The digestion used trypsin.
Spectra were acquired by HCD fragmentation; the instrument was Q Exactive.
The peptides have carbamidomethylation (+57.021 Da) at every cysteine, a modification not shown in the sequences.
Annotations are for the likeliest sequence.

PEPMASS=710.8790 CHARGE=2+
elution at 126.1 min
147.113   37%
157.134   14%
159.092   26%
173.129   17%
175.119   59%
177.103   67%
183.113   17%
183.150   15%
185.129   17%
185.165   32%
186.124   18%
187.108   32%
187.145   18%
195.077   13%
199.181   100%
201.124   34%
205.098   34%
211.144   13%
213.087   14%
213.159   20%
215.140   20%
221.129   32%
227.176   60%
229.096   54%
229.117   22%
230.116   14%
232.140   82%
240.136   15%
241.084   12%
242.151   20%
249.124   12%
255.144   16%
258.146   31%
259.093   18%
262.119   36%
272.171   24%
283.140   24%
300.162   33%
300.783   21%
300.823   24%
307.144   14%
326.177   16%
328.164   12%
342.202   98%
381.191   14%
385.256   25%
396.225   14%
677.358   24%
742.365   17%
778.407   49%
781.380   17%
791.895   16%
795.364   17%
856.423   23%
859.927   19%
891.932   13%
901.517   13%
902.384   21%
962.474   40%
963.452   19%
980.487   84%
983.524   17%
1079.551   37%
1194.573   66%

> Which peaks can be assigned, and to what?
y1 175.12, y2 272.17, y3 385.26, y5 677.36, y6 778.41, y7 980.49, y8 1079.55, y9 1194.57, b2 227.18, b3 342.20, y2-NH3 255.14, y6-NH3++ 381.19, y7-H2O 962.47, y7-NH3 963.45, a2 199.18, int. LP-CO 183.15, int. LD-CO 201.12, int. LP 211.14, int. LD 229.12, immonium W 159.09

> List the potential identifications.
LLDVW[Oxidation]TYELPR
Confidence: probable

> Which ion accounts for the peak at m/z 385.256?
The identity of the m/z 385.256 peak is y3: the last 3 residues (LPR), charge 1+.

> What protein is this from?
UDP-glucuronosyltransferase 2B2 (Ugt2b, P08541), residues 93 to 103; the same sequence is also encoded elsewhere (other genes: 3).

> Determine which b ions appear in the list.
b2 and b3.